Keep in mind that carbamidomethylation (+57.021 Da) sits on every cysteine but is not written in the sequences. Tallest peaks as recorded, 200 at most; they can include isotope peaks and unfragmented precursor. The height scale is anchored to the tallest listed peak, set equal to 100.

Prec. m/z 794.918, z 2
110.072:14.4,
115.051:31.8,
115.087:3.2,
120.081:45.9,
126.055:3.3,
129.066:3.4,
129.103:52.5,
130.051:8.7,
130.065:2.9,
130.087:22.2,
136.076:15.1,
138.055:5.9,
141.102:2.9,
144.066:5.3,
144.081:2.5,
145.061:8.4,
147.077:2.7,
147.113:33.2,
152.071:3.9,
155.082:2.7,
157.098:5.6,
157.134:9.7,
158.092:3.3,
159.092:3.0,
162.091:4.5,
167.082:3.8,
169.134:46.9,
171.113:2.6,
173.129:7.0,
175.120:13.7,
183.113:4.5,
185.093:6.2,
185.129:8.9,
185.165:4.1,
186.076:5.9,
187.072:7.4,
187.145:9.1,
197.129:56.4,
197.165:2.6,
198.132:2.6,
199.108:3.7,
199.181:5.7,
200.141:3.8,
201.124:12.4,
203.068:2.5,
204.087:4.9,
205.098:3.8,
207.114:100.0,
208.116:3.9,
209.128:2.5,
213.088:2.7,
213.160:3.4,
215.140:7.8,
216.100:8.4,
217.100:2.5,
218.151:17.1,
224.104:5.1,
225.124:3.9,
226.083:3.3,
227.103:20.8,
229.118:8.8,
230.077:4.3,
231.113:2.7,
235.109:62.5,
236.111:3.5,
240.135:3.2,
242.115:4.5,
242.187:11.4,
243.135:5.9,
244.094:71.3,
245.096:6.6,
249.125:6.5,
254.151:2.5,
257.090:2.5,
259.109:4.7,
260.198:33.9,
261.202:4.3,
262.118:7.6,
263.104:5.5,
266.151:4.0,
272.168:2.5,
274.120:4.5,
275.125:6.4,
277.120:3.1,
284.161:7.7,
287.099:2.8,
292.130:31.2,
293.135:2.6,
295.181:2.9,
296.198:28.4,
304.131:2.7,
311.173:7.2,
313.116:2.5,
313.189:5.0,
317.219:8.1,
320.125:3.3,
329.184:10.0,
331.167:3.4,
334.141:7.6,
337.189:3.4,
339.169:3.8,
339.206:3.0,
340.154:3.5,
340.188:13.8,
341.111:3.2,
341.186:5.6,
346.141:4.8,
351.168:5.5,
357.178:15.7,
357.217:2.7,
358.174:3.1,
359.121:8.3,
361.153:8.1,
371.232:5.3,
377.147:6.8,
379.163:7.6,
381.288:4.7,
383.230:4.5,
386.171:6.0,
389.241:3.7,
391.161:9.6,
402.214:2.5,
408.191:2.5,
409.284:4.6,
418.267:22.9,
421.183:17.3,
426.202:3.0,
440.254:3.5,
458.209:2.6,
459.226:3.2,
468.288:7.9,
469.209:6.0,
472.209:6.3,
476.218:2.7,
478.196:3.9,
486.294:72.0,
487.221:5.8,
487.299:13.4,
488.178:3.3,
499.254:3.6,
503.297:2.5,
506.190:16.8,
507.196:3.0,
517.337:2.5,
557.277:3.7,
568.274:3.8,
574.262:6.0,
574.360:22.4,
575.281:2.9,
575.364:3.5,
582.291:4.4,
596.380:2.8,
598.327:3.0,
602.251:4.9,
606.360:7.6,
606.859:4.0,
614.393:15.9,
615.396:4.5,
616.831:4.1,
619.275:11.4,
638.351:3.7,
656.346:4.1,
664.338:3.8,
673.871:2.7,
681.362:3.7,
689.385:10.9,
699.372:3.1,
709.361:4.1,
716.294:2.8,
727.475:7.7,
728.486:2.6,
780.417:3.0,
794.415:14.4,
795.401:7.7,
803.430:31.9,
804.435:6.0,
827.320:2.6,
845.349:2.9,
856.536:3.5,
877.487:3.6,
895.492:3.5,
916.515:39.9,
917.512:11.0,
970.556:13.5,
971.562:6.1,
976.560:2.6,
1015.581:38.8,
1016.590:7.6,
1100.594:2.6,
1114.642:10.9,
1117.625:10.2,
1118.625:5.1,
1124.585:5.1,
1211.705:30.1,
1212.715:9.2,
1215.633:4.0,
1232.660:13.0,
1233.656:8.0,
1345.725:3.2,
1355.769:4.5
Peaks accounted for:
y1 +K: 147.11
y2 +I: 260.20
y3 +E: 389.24
y4 +P: 486.29
y5 +K: 614.39
y6 +L: 727.48
y8 +NE: 970.56
y9 +F: 1117.63
y10 +D: 1232.66
y10^2: 616.83
b2 +GG: 115.05
b3 +E: 244.09
b4 +I: 357.18
b5 +D: 472.21
b6 +F: 619.28
y1-H2O: 129.10
y1-NH3: 130.09
y2-H2O: 242.19
y3-H2O: 371.23
y4-H2O: 468.29
y5-H2O: 596.38
y9-NH3: 1100.59
y10-NH3: 1215.63
b3-H2O: 226.08
b4-H2O: 339.17
b7-NH3: 716.29
a3: 216.10
a4: 329.18
int. PEI: 340.19
int. DFN: 377.15
int. FNE: 391.16
int. DFNE: 506.19
F immonium: 120.08
b3 iso1: 245.10
y2 iso1: 261.20
y4 iso1: 487.30
int. DFNE iso1: 507.20
y5 iso1: 615.40
y8 iso1: 971.56
y9 iso1: 1118.63
y10 iso1: 1233.66
Proposed peptide: GGEIDFNELKPEIK
Reliability: high, 99%
PTMs: none
Share of listed intensity explained: 33%
Bonds covered: 11 of 13
Source protein: peptidylprolyl isomerase (surA, Q1PW67)
Neutral mass: 1587.821 Da
Residues whose order the peaks leave open: N7-E8

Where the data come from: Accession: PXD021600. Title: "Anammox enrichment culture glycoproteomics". Species in the dataset: Candidatus Kuenenia stuttgartensis and Candidatus Brocadia sapporoensis. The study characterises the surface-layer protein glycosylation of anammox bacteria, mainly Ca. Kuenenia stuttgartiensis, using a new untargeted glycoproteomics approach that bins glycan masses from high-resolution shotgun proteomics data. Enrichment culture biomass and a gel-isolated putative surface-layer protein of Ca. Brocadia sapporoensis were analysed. Sample details: material: enrichment culture biomass. Proteins were cut into peptides with trypsin. Recorded with HCD fragmentation (instrument: Q Exactive).